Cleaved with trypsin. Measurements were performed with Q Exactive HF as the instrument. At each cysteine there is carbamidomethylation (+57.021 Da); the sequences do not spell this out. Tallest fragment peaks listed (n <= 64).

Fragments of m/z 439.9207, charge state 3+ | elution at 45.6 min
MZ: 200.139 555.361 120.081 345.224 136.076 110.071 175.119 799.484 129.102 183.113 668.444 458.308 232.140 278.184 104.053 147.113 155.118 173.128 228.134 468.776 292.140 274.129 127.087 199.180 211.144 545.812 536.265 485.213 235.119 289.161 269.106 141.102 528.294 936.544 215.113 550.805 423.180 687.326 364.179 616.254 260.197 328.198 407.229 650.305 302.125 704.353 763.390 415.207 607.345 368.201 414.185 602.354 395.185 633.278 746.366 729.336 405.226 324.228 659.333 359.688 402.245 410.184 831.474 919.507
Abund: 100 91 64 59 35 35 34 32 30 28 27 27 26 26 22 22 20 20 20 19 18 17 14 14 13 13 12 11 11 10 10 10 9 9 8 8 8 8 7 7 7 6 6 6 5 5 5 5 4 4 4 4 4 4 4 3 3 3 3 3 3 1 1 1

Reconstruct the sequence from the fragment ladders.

The precursor appears at m/z 439.9207 with charge 3+; its neutral mass is 1316.740 Da.

The y-ion series, read from the C-terminus, with a start of 19.018 (water plus a proton):
y1 175.119: +156.101 = R
y2 232.140: +57.021 = G
y3 345.224: +113.084 = L/I
y4 458.308: +113.084 = L/I
y5 555.361: +97.053 = P
y6 668.444: +113.083 = L/I
y7 799.484: +131.040 = M
y8 936.544: +137.060 = H
Whole peptide (MH+) minus the last y ion: 381.20 = an open gap

Reading from the N-terminal end, the b series starts at a proton (1.007):
b2 228.134: +227.127 = possibly A + R, or L/I + N, or Q + V
b(n) 650.305: +422.171 = an open gap
b(n) 763.390: +113.085 = L/I

The complement of y 936.544 lies 154.08 from b 228.134: possibly G + P

These steps get as far as {227.127}{154.08}HMLPLLGR, leaving the gaps open. Mass does not tell L from I, so L stands for either.

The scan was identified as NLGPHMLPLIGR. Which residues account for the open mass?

NL weighs 227.127, for the gap of 227.127.
GP weighs 154.074, for the gap of 154.08.
The peptide's calculated mass is 1316.739 Da.

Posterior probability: 99%
Annotated peaks: [(175.119, "y1 +R"), (232.140, "y2 +G"), (345.224, "y3 +I"), (458.308, "y4 +L"), (555.361, "y5 +P"), (278.184, "y5 2+"), (668.444, "y6 +L"), (799.484, "y7 +M"), (936.544, "y8 +H"), (468.776, "y8 2+"), (545.812, "y10 2+ +GP"), (602.354, "y11 2+ +L"), (228.134, "b2 +NL"), (650.305, "b6"), (763.390, "b7 +L"), (215.113, "y2-NH3"), (328.198, "y3-NH3"), (633.278, "b6-NH3"), (746.366, "b7-NH3"), (200.139, "a2"), (211.144, "internal LP"), (235.119, "internal PH"), (269.106, "internal HM"), (292.140, "internal GPH"), (324.228, "internal LPL"), (405.226, "internal LGPH"), (423.180, "internal GPHM"), (104.053, "M immonium"), (110.071, "H immonium")]